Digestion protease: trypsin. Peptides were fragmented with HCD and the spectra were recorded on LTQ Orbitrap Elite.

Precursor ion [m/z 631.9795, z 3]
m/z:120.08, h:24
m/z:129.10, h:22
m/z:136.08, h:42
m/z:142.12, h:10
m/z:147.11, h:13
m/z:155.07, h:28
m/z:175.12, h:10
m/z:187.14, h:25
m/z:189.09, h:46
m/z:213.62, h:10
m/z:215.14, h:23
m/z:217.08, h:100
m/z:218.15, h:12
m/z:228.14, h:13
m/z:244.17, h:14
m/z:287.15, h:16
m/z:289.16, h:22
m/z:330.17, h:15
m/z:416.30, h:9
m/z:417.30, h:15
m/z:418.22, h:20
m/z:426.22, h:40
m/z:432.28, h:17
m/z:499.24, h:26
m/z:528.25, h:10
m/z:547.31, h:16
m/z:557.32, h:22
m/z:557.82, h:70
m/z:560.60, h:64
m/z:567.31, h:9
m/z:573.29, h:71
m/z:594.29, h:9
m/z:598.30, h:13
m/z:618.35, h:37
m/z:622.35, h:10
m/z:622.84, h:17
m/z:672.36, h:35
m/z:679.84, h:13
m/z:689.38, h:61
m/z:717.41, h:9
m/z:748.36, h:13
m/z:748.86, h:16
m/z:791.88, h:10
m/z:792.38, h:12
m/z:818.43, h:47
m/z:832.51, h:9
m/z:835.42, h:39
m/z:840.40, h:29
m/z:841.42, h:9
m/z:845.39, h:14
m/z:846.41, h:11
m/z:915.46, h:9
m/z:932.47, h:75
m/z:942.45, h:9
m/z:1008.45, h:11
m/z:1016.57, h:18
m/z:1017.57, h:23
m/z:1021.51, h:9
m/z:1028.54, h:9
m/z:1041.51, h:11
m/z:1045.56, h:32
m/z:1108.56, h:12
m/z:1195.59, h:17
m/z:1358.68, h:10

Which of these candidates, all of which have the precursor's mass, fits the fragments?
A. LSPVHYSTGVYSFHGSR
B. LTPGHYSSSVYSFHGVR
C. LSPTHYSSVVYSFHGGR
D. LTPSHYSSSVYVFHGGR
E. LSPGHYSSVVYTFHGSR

D, that is, LTPSHYSSSVYVFHGGR.

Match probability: 99%
Fragment assignments: 120.08 immonium F; 136.08 immonium Y; 175.12 y1+; 187.14 a2+; 213.62 y4++; 215.14 b2+; 287.15 y5++; 289.16 y3+; 418.22 y7++; 426.22 y4+; 528.25 y14+++; 560.60 y15+++; 573.29 y5+; 594.29 y16+++; 598.30 y11++; 672.36 y6+; 679.84 y12++; 748.36 y13++; 791.88 y14++; 792.38 y14++ 13C; 835.42 y7+; 840.40 y15++; 942.45 b9-H2O+; 1021.51 y9+; 1041.51 b10-H2O+; 1108.56 y10+; 1195.59 y11+